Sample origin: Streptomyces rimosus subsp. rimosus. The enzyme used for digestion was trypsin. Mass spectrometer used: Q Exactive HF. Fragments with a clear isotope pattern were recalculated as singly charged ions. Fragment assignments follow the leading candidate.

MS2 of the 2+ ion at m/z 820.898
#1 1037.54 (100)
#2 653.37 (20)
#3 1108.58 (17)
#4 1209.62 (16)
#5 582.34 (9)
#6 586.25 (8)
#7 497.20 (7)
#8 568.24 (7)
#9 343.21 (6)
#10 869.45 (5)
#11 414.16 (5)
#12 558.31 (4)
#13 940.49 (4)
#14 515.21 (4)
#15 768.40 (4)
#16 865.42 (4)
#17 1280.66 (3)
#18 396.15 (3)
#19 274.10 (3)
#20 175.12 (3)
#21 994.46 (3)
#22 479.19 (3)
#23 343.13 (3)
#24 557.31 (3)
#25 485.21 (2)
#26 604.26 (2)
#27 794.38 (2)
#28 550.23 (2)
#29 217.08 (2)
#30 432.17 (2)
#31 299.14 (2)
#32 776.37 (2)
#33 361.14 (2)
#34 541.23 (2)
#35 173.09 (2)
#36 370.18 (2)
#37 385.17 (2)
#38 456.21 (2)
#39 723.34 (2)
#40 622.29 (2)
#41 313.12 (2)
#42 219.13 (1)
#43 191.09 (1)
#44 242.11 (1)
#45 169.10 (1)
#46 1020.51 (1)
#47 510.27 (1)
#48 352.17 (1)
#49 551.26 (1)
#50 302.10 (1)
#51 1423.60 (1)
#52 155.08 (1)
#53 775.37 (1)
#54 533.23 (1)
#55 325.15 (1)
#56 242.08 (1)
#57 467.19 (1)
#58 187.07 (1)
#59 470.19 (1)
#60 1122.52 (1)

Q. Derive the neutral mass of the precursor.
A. 1639.781 Da. Working: subtract the proton mass 1.00728 from the m/z, then multiply by 2.

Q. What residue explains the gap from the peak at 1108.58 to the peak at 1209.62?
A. A difference of 101.04 is observed; it matches threonine (T), residue mass 101.05.

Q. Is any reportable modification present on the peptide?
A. No, none to report.

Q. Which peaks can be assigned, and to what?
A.
169.10,internal AP
173.09,internal AT
175.12,y_1
187.07,internal DA
217.08,b_2
274.10,b_3
343.13,b_4-H2O
343.21,y_3
361.14,b_4
385.17,internal PATD
414.16,b_5-H2O
432.17,b_5
456.21,internal PATDA
510.27,y_11-H2O^2
515.21,b_6-H2O
533.23,b_6
582.34,y_6
586.25,b_7-H2O
604.26,b_7
653.37,y_7
768.40,y_8
869.45,y_9
940.49,y_10
1020.51,y_11-NH3
1037.54,y_11
1108.58,y_12
1209.62,y_13
1280.66,y_14

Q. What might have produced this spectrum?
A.
#1 TDGSATAPATDAPAAPAR (confidence 99%)